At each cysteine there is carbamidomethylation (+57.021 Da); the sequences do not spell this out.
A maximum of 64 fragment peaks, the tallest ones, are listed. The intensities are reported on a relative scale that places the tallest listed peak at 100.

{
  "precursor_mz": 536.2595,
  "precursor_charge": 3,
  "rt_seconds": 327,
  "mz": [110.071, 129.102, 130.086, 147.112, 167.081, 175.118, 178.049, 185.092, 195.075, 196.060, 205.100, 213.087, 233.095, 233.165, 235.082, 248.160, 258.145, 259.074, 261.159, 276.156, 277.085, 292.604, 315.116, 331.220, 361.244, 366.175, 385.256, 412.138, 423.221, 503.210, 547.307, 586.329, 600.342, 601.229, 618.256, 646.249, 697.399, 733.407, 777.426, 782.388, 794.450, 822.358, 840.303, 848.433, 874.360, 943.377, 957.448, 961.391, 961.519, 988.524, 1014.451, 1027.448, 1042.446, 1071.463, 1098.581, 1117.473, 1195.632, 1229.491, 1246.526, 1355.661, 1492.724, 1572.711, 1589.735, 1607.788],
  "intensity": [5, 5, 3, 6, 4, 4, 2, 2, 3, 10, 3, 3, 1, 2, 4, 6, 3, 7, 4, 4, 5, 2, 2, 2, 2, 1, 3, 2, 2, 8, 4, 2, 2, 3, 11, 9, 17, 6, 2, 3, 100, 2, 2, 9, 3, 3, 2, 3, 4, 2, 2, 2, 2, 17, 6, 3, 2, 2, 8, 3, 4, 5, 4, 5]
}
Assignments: y1 +K 147.112, y2 +T 248.160, y3 +I 361.244, y5 +GE 547.307, y7 +SV 733.407, y8 +D 848.433, y9 +L 961.519, y10 +H 1098.581, y11 +P 1195.632, y12 +C 1355.661, y13 +H 1492.724, b3 +NHC 412.138, b5 +PH 646.249, b7 +LD 874.360, b8 +S 961.391, b10 +VG 1117.473, b11 +E 1246.526, y1-H2O 129.102, y1-NH3 130.086, b2-NH3 235.082, b5-NH3^2 315.116, b8-H2O 943.377, b9-H2O 1042.446, b11-NH3 1229.491, a5 618.256, int. HLD 366.175, imm(H) 110.071
Putative peptide: NHCPHLDSVGEITK
P(correct): 99%
Elemental formula: C67H107N21O23S | Share of listed intensity explained: 32% | Observed mass: 1605.757 Da | Order taken from the database: none

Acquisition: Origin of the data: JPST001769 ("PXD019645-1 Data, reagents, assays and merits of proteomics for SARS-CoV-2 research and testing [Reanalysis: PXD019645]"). The digesting enzyme was trypsin. Acquisition instrument: Orbitrap Fusion Lumos.